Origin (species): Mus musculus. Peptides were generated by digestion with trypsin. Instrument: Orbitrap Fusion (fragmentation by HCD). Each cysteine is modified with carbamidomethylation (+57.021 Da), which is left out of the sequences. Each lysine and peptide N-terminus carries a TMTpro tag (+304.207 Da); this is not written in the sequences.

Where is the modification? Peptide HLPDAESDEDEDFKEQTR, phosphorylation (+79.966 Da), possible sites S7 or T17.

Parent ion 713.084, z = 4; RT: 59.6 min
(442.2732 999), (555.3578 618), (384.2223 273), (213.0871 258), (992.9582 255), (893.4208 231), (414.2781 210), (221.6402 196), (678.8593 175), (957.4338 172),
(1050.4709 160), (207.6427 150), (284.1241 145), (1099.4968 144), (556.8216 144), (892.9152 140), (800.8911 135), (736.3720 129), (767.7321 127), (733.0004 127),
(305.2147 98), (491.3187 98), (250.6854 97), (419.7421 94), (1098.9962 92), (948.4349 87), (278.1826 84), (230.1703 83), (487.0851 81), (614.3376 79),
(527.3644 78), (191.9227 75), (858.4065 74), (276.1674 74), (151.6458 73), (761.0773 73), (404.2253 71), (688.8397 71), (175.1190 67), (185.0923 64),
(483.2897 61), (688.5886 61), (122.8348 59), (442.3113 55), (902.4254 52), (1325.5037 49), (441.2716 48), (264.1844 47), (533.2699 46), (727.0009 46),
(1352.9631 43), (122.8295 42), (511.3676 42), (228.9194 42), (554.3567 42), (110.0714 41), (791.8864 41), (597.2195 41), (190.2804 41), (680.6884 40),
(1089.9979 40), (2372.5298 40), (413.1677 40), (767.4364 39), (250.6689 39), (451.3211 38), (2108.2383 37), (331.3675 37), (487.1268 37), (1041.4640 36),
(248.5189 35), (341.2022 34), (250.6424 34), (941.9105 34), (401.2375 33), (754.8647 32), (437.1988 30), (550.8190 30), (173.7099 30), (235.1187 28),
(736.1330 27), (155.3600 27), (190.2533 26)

So it is S7: HLPDAES[Phospho]DEDEDFKEQTR. The modification must be on S7, not on T17, to fit y6(2+) at 556.8216, y8(2+) at 678.8593 and y10(2+) at 800.8911.

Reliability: 99%
Identified fragments:
mz,ion
442.27,b1
555.36,b2
384.22,b4(2+)
213.09,internal-PD
992.96,y14-H3PO4(2+)
893.42,y12-H3PO4(2+) M+1
414.28,a1
221.64,b1(2+)
678.86,y8(2+)
957.43,y13-H3PO4(2+)
1050.47,y15-H3PO4(2+)
284.12,internal-PDA
1099.50,y16-H3PO4(2+) M+1
556.82,y6(2+)
892.92,y12-H3PO4(2+)
800.89,y10(2+)
736.37,y9(2+)
305.21,tag ion
419.74,b5(2+)
1099.00,y16-H3PO4(2+)
278.18,b2(2+)
614.34,y7(2+)
527.36,a2
858.41,y11(2+)
276.17,y2
404.23,y3
688.84,parent-H3PO4(4+) M+1
175.12,y1
185.09,internal-PD-CO
483.29,y5(2+)
688.59,parent-H3PO4(4+)
533.27,y4
110.07,immonium H
791.89,y10-H2O(2+)
413.17,internal-PDAE
767.44,b4
941.91,y12(2+)